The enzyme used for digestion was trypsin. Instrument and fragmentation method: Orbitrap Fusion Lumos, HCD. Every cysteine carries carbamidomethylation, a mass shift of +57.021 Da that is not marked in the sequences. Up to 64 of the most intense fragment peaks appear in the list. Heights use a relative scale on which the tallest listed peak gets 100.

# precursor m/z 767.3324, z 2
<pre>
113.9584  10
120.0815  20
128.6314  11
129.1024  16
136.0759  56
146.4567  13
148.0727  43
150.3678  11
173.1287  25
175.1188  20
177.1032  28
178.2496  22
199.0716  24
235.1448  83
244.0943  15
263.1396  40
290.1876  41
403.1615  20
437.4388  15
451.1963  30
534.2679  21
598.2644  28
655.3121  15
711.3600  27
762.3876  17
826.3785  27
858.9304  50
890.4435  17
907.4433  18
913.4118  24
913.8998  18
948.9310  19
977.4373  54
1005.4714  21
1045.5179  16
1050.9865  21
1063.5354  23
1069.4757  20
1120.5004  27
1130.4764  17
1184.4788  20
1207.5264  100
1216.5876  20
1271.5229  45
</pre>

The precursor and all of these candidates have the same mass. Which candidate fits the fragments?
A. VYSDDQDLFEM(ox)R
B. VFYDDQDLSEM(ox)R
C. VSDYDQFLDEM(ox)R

Which one? A, VYSDDQDLFEM(ox)R.

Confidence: almost certain
Explained peaks: immonium F at 120.0815 | immonium Y at 136.0759 | y1 at 175.1188 | a2 at 235.1448 | b2 at 263.1396 | y3 at 451.1963 | y4-CH4SO at 534.2679 | y4 at 598.2644 | y5 at 711.3600 | y6 at 826.3785 | y7-CH4SO at 890.4435 | y8-CH4SO at 1005.4714 | y8 at 1069.4757 | y9 at 1184.4788 | y10-CH4SO at 1207.5264 | y10 at 1271.5229